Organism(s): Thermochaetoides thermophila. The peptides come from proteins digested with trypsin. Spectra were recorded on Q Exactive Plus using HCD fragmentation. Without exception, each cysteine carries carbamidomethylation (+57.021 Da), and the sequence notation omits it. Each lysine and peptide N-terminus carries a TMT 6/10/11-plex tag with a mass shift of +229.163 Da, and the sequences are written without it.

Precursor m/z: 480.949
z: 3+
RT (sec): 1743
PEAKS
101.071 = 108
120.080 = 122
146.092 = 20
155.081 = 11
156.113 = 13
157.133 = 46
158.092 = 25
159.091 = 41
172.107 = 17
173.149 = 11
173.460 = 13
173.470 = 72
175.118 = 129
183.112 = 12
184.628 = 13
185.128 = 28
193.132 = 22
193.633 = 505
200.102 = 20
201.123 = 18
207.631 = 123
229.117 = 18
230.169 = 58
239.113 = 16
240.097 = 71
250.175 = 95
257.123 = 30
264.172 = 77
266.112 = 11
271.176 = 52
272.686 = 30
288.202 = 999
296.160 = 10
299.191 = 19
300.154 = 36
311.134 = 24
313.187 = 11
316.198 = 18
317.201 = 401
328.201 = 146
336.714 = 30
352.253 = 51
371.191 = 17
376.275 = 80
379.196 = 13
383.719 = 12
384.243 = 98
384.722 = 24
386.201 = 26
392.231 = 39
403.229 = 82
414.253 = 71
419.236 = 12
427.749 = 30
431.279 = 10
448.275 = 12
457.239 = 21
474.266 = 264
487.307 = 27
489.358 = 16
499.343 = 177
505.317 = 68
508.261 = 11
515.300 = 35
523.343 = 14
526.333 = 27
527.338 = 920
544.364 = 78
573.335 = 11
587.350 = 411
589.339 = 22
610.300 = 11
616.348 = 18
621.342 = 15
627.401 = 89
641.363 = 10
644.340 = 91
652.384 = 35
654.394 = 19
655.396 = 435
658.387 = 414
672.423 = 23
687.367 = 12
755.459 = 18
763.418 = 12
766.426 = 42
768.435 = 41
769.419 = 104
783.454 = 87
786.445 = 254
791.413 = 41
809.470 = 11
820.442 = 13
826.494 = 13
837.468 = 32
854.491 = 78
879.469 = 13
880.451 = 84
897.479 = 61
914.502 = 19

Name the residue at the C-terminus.
Residue: arginine (R).

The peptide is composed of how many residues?
Length: 11 residues.

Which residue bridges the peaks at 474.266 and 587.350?
A residue mass of 113.084, that of leucine or isoleucine (L/I), matches the observed gap of 113.084.

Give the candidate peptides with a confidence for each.
SPLQQAIADIR
Probability correct: 0.99

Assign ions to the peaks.
288.202 -> y2 | 527.338 -> b3 | 655.396 -> b4 | 658.387 -> y6 | 587.350 -> y5 | 317.201 -> b1 | 474.266 -> y4 | 786.445 -> y7 | 499.343 -> a3 | 175.118 -> y1 | 101.071 -> immonium Q | 769.419 -> y7-NH3 | 627.401 -> a4 | 783.454 -> b5 | 403.229 -> y3 | 854.491 -> b6 | 414.253 -> b2 | 897.479 -> y8-NH3 | 230.169 -> intact tag | 271.176 -> y2-NH3 | 157.133 -> internal AI-CO | 766.426 -> b5-NH3 | 768.435 -> y7-H2O | 300.154 -> internal IAD | 837.468 -> b6-NH3 | 257.123 -> internal QQ | 185.128 -> internal AI | 386.201 -> y3-NH3 | 158.092 -> y1-NH3 | 384.722 -> y7-H2O²⁺ | 457.239 -> y4-NH3 | 200.102 -> internal QA | 914.502 -> y8 | 201.123 -> internal DI-CO | 229.117 -> internal DI | 755.459 -> a5 | 172.107 -> internal QA-CO | 371.191 -> internal AIAD | 826.494 -> a6 | 313.187 -> internal QAI | 641.363 -> y6-NH3

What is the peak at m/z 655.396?
The identity of the m/z 655.396 peak is b4: the first 4 residues (SPLQ), charge 1+.

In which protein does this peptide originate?
Probable aspartate--tRNA ligase, cytoplasmic (CTHT_0014660, G0S1S7, Chaetomium thermophilum), residues 277 to 287.

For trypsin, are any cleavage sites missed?
No.